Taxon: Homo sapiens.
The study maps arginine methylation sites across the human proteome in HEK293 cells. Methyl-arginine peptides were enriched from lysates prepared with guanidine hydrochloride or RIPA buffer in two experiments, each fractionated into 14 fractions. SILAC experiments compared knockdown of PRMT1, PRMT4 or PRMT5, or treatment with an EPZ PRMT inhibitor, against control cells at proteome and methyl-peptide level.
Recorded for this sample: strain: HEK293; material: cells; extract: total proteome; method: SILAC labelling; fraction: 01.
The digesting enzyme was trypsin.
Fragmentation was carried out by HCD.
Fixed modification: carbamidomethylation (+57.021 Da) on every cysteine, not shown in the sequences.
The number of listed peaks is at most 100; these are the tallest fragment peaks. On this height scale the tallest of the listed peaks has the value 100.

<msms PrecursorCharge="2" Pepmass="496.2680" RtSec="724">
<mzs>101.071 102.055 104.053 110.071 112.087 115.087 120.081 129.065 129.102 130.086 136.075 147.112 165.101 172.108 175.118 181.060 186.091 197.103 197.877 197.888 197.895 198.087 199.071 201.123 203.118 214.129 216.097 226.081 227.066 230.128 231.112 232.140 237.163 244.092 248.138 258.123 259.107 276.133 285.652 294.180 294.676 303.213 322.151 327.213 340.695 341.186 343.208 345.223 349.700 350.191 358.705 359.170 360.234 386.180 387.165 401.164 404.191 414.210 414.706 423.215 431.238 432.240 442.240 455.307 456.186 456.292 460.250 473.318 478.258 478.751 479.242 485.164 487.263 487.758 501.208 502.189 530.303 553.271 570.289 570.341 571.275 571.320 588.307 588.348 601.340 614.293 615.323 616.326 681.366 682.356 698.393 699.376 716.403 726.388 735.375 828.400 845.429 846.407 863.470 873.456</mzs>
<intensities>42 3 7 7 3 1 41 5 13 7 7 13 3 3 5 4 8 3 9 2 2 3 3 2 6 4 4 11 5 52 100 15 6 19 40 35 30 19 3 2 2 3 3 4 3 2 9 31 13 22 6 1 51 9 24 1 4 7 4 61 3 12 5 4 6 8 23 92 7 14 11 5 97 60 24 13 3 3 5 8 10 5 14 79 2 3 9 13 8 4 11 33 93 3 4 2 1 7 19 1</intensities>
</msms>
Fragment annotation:
y1 147.11
y2 303.21
y3 360.23
y4 473.32
y4++ 237.16
y5 588.35
y5++ 294.68
y6 716.40
y6++ 358.71
y7 863.47
y7++ 432.24
b2 276.13
b3 404.19
b7 845.43
b7++ 423.22
y1-H2O 129.10
y1-NH3 130.09
y3-NH3 343.21
y4-H2O 455.31
y4-NH3 456.29
y5-NH3 571.32
y6-H2O 698.39
y6-NH3 699.38
y6-H2O++ 349.70
y6-NH3++ 350.19
b2-H2O 258.12
b2-NH3 259.11
b3-H2O 386.18
b3-NH3 387.17
b4-H2O 501.21
b4-NH3 502.19
b5-H2O 614.29
b7-NH3 828.40
b7-H2O++ 414.21
b7-NH3++ 414.71
a1 101.07
a2 248.14
parent-H2O++ 487.26
parent-NH3++ 487.76
int. GR 214.13
int. QD-CO 216.10
int. QD 244.09
int. LGR 327.21
int. DLGR 442.24
immonium R-NH3 112.09
immonium F 120.08
Top hit: QFQDLGRK [0.99]
Formula: C43H70N14O13
Precursor mass error: -3.3 ppm
Bonds covered: 7 of 7
Source protein: Probable ATP-dependent RNA helicase DDX23 (DDX23, Q9BUQ8)
Location: 197-204
Species: Homo sapiens
Precursor neutral mass: 990.521 Da